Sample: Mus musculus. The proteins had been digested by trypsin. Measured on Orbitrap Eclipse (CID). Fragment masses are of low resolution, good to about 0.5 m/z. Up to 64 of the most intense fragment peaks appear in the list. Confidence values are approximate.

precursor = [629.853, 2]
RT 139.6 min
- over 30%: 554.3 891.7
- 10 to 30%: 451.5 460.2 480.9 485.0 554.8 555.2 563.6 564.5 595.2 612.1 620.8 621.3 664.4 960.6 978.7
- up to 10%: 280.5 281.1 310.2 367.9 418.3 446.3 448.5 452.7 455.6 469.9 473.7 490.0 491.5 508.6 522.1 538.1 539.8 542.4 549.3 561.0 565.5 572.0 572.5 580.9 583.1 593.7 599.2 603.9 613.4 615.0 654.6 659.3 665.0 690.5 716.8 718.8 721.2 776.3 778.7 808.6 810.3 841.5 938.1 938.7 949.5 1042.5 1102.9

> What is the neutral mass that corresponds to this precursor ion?
1257.691 Da, from (m/z − 1.00728) × 2.

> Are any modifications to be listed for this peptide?
Yes, it bears a TMTpro tag on the N-terminus.

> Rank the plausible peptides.
1. (tmtpro)-LFVGGLSFD | 0.99

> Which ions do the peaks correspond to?
281.1 [y2], 595.2 [y6], 841.5 [y8], 418.3 [b1], 664.4 [b3], 891.7 [b6], 978.7 [b7], 960.6 [b7-H2O], 620.8 [precursor-H2O++]

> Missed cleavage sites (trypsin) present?
No missed cleavages.

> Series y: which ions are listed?
y2, y6 and y8.

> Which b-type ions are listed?
b1, b3, b6 and b7.

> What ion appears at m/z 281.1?
The ion y2 gives the peak at m/z 281.1; it corresponds to the last 2 residues (FD), charge 1+.